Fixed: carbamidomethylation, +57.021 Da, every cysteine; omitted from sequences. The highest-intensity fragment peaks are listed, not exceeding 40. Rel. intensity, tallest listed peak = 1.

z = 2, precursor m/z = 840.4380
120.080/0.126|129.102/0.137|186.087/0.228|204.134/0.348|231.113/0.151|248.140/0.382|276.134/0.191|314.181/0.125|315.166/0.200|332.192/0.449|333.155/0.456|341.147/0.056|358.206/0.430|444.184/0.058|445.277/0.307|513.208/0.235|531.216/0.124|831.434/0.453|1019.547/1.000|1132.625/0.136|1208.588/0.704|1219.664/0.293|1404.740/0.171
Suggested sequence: QFGQSIGEFQLIQGK
Confidence: 99%
Mass error: -3.8 ppm
Intensity explained: 77%
Bonds covered: 8 of 14
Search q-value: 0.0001
Protein: Isovaleryl-CoA dehydrogenase, mitochondrial (ivd, Q88FM5)
Position in protein: 275-289
Species: Pseudomonas putida
Measured neutral mass: 1678.861 Da
Peak assignments:
120.080/0.126 imm(F)|129.102/0.137 y1-H2O|186.087/0.228 internal-GQ|204.134/0.348 y2|231.113/0.151 unassigned|248.140/0.382 a2|276.134/0.191 b2|314.181/0.125 y3-H2O|315.166/0.200 y3-NH3|332.192/0.449 y3|333.155/0.456 b3|341.147/0.056 unassigned|358.206/0.430 unassigned|444.184/0.058 b4-NH3|445.277/0.307 y4|513.208/0.235 unassigned|531.216/0.124 b5-NH3|831.434/0.453 p-H2O 2+|1019.547/1.000 y9|1132.625/0.136 y10|1208.588/0.704 unassigned|1219.664/0.293 y11|1404.740/0.171 y13

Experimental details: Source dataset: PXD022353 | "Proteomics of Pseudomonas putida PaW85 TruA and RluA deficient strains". Species sampled: Pseudomonas putida KT2440. Enzyme: trypsin. Instrument = LTQ Orbitrap XL.